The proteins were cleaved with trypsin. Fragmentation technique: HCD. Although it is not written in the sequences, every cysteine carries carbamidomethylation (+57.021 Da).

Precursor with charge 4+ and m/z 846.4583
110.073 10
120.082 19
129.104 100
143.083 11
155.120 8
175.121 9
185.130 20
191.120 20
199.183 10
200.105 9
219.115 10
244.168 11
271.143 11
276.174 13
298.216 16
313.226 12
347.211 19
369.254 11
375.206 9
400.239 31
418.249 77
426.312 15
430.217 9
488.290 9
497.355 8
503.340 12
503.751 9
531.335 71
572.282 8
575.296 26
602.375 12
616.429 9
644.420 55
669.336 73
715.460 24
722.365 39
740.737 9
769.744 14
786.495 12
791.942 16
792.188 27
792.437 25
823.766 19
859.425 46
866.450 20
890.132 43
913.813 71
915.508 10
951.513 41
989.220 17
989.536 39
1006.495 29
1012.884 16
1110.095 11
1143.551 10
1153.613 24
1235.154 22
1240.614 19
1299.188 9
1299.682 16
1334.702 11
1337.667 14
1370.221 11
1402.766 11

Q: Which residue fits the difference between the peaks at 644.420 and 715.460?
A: The spacing comes out at 71.040. That corresponds to alanine (A), residue mass 71.037.

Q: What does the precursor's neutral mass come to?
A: Subtract 1.00728 from the m/z and multiply the result by 4: 3381.804 Da.

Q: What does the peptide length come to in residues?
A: It contains 31 residues.

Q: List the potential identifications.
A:
#1 AFKALIAAQYSGAQVRVLSAPPHFHFGQTNR	99%

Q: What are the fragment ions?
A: imm. H 110.07; imm. F 120.08; int. AA 143.08; y1 175.12; int. AL 185.13; a2 191.12; int. AQ 200.11; b2 219.12; int. AAQ 271.14; int. FK 276.17; int. ALI 298.22; int. KAL 313.23; b3 347.21; int. ALIA 369.25; b4-H2O 400.24; b4 418.25; int. KALI 426.31; y7++ 430.22; a5 503.34; y8++ 503.75; b5 531.34; y9++ 572.28; y5 575.30; a6 616.43; b6 644.42; y11++ 669.34; b7 715.46; y6 722.37; b8 786.50; y29++++ 791.94; y29++++ isotope 792.19; y29++++ 2nd isotope 792.44; y22+++ 823.77; y7 859.43; y23+++ 866.45; y24+++ 890.13; y25+++ 913.81; y26+++ 951.51; y8 1006.50; y28+++ 1012.88; y20++ 1110.10; y9 1143.55; y21++ 1153.61; y22++ 1235.15; y10 1240.61; y24++ 1334.70; y11 1337.67; y25++ 1370.22; b14-H2O 1402.77